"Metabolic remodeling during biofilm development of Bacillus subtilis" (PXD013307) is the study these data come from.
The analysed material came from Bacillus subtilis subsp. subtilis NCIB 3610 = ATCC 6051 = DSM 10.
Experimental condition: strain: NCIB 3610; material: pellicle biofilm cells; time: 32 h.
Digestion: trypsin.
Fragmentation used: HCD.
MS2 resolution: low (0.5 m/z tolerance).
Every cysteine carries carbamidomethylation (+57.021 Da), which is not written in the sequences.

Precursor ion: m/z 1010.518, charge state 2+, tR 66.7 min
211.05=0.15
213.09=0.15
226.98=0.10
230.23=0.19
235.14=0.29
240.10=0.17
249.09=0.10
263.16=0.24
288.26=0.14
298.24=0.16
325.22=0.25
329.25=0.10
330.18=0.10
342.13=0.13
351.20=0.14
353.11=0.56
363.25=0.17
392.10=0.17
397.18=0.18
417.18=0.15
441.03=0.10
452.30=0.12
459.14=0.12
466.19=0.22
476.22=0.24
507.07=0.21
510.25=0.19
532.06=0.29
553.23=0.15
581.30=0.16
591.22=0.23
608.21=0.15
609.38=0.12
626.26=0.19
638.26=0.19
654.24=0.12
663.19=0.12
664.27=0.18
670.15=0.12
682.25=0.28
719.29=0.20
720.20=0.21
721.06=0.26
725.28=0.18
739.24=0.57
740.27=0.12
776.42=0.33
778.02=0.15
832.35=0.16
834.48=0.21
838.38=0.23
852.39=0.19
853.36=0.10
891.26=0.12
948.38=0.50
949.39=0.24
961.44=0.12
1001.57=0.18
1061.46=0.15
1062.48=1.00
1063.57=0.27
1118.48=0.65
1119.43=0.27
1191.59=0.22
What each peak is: 363.25 [y3 +STR]; 476.22 [y4 +I]; 591.22 [y5 +D]; 719.29 [y6 +K]; 832.35 [y7 +I]; 961.44 [y8 +E]; 1062.48 [y9 +T]; 1191.59 [y10 +E]; 778.02 [y13²⁺ +DTF]; 834.48 [y14²⁺ +L]; 240.10 [b2 +(-17.03)-QQ]; 353.11 [b3 +I]; 466.19 [b4 +L]; 581.30 [b5 +D]; 682.25 [b6 +T]; 459.14 [y4-NH3]; 664.27 [b6-H2O]; 553.23 [a5]; 654.24 [a6]; 1001.57 [parent-H2O²⁺]; 1063.57 [y9 13C]
Best candidate: (-17.03)-QQILDTFETEIKDISTR, 0.99
Modified residues: cyclisation to pyroglutamate on the N-terminus; Chemical formula: C88H142N22O32; Calculated monoisotopic mass: 2019.0161 Da; Explained intensity: 37%; Cleavages seen: 13 of 16; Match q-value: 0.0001; Species: Bacillus subtilis